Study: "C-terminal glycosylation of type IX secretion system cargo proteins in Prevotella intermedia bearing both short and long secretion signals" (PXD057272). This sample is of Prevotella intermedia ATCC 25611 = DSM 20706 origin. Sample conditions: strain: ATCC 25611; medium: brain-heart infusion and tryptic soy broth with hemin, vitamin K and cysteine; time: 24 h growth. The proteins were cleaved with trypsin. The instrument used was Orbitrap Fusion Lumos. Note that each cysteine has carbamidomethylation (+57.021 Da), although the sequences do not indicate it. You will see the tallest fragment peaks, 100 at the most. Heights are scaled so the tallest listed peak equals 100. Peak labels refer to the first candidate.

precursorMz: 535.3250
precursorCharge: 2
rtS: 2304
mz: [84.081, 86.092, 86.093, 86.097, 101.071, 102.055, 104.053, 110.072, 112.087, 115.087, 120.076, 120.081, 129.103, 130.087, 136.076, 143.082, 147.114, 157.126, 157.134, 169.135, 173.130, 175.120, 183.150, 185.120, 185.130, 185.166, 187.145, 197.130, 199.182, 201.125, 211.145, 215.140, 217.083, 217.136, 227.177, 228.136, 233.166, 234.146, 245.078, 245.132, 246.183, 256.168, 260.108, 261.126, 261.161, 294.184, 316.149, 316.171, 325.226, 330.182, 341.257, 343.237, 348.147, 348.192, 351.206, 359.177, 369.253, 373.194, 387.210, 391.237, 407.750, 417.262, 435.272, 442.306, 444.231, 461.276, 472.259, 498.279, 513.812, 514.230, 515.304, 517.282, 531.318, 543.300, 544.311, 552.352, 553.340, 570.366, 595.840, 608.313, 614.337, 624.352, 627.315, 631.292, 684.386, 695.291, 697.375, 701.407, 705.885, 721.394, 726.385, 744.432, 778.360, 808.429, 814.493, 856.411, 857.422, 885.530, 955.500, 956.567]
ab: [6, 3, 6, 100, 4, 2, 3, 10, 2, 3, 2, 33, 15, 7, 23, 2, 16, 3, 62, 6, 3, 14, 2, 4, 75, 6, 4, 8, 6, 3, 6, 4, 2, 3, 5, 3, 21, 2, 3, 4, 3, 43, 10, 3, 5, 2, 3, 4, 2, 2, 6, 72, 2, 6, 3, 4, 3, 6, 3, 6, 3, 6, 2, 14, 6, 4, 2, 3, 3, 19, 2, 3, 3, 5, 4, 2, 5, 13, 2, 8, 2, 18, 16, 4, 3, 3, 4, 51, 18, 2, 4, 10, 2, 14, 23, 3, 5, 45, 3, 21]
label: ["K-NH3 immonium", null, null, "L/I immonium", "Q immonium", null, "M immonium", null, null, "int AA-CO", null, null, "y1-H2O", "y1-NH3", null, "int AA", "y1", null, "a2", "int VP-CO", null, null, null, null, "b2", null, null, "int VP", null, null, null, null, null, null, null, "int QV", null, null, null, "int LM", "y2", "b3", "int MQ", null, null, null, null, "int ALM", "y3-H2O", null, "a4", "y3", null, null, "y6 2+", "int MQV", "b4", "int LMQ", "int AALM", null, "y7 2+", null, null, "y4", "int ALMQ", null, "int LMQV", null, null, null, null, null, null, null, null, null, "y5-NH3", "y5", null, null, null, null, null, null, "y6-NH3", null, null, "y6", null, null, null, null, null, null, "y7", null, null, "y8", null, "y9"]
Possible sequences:
  LAALMQVPVK [very strong]
Error: -1.0 ppm
Observed mass: 1068.635 Da
Further peaks fit a co-eluting peptide: LFSIM[Oxidation]INSK/2 at m/z 534.79, with 234.146 = y2; 261.161 = b2; 348.192 = b3; 461.276 = b4; 608.313 = b5; 721.394 = y6; 808.429 = y7; 955.500 = y8